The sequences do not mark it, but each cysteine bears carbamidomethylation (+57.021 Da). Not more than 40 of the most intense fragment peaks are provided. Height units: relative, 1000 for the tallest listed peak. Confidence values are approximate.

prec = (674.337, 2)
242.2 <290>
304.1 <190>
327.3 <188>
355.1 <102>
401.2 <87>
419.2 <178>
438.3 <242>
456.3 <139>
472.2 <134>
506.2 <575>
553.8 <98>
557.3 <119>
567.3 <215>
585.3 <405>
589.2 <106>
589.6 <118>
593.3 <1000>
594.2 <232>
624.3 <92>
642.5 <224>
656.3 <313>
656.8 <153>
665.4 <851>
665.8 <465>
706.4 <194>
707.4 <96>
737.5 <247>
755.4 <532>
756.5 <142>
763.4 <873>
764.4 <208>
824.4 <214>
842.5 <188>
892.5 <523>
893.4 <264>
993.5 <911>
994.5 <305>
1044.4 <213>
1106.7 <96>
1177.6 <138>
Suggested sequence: VAALTEGLSSDER
Assignment confidence: 99%
Formula: C55H94N16O23
Share of listed intensity explained: 89%
Bonds covered: 10 of 12
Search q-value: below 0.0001
From protein: La-related protein 7 (AB1Y20_004022, A0AB34J6Y4)
Position in protein: 48-60
Species: Prymnesium parvum
Measured neutral mass: 1346.659 Da
Stretches of unproven order: V1-A2, E12-R13
Fragment matches:
- 304.1: y2 +ER
- 419.2: y3 +D
- 506.2: y4 +S
- 593.3: y5 +S
- 706.4: y6 +L
- 763.4: y7 +G
- 892.5: y8 +E
- 993.5: y9 +T
- 553.8: y10++ +L
- 1177.6: y11 +A
- 589.6: y11++
- 242.2: b3 +VAA
- 355.1: b4 +L
- 456.3: b5 +T
- 585.3: b6 +E
- 642.5: b7 +G
- 755.4: b8 +L
- 842.5: b9 +S
- 1044.4: b11 +SD
- 401.2: y3-H2O
- 438.3: b5-H2O
- 567.3: b6-H2O
- 624.3: b7-H2O
- 737.5: b8-H2O
- 824.4: b9-H2O
- 327.3: a4
- 557.3: a6
- 665.4: precursor-H2O++
- 594.2: y5 isotope
- 707.4: y6 isotope
- 756.5: b8 isotope
- 764.4: y7 isotope
- 893.4: y8 isotope
- 994.5: y9 isotope

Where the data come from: Species of origin: Prymnesium parvum. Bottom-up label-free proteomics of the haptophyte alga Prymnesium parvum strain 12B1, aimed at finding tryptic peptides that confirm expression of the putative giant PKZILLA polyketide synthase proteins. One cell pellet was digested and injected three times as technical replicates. Sample details: strain: 12B1; material: lyophilized cell pellet; extract: tryptic peptides (urea/SDS lysate). The proteins had been digested by trypsin. Acquisition: CID on Orbitrap Fusion. Fragment tolerance: 0.5 m/z.